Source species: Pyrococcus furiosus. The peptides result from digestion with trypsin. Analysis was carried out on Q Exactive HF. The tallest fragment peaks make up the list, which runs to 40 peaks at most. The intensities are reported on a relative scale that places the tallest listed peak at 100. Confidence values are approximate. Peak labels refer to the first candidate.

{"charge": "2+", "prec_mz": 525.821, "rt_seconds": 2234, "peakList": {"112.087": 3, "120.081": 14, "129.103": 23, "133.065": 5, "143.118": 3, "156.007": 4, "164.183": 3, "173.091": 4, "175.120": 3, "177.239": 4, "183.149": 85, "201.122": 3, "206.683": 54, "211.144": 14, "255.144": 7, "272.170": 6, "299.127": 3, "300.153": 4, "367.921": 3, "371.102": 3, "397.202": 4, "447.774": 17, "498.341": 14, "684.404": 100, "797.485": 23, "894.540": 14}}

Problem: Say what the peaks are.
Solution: 175.120 -> y1 | 272.170 -> y2 | 498.341 -> y4 | 684.404 -> y6 | 797.485 -> y7 | 894.540 -> y8 | 447.774 -> y8^2 | 255.144 -> y2-17 | 129.103 -> a2 | 183.149 -> PI-28 internal | 211.144 -> PI internal | 300.153 -> IGE internal | 112.087 -> immonium R-17

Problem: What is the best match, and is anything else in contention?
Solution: GVPIGEIIPR, probability 0.99

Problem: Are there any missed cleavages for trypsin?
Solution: There are none.

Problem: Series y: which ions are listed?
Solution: y1, y2, y4, y6, y7 and y8.